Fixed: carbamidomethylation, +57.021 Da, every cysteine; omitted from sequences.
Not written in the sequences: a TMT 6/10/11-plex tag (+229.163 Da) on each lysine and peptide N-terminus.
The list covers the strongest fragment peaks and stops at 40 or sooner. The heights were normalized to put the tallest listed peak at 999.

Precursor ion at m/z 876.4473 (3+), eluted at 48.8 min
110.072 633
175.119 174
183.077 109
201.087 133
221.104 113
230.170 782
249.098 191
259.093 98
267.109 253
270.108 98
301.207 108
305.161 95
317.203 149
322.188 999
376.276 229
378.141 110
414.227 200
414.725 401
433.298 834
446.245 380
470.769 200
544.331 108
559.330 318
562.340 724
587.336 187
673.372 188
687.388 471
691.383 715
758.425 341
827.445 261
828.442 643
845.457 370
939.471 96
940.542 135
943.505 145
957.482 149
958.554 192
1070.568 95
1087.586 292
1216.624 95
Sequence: no confident match
Measured neutral mass: 2626.320 Da

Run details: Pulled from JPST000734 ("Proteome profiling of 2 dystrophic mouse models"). Source organism: Mus musculus. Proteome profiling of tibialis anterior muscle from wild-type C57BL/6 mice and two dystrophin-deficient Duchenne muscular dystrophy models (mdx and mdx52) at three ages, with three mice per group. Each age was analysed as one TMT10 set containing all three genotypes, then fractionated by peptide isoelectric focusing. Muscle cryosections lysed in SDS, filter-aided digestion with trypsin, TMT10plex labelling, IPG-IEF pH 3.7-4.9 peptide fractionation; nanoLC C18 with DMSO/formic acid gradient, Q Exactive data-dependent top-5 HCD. The protease used was trypsin. Mass spectrometer Q Exactive, fragmentation HCD.